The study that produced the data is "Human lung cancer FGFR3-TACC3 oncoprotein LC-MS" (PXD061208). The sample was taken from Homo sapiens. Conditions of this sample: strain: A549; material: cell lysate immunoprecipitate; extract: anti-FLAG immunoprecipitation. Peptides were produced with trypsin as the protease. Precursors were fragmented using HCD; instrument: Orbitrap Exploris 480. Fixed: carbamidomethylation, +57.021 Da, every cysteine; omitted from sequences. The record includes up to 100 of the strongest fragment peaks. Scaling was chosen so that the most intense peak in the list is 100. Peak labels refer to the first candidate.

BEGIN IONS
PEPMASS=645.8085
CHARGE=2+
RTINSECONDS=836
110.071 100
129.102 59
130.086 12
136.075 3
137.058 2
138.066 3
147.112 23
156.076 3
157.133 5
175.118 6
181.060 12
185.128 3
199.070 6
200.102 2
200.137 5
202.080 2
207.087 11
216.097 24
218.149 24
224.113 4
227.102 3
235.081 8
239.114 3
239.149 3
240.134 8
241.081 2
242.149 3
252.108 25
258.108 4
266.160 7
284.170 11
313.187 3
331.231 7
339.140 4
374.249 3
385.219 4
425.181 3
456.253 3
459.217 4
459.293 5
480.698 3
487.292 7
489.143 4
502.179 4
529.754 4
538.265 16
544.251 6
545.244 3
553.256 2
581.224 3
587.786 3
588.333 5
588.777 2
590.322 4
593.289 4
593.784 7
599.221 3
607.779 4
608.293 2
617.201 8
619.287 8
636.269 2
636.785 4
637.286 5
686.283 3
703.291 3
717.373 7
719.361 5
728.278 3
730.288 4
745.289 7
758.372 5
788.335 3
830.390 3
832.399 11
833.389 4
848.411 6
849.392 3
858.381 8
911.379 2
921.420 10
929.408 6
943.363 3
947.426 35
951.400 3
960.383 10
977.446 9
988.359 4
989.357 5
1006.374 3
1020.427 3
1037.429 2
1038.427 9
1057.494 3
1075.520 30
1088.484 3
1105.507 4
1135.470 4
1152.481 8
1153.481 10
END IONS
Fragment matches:
147.112  y1 +K
218.149  y2 +A
331.231  y3 +I
459.293  y4 +Q
588.333  y5 +E
717.373  y6 +E
832.399  y7 +D
947.426  y8 +D
1075.520  y9 +K
538.265  y9^2+
216.097  b2 +SQ
459.217  b4 +KD
703.291  b6 +DE
960.383  b8 +EQ
480.698  b8^2+
129.102  y1-H2O
130.086  y1-NH3
200.137  y2-H2O
929.408  y8-H2O
529.754  y9-NH3^2+
593.289  y10-H2O^2+
593.784  y10-NH3^2+
199.070  b2-NH3
943.363  b8-NH3
313.187  internal QIA
489.143  internal DDEE
502.179  internal DEEQ
Peptide candidates: {"SQKDDEEQIAK": "almost certain"}
Molecular formula: C52H87N15O23 | Mass error: -5.8 ppm | Intensity explained: 42% | Bonds covered: 9 of 10 | Precursor neutral mass: 1289.602 Da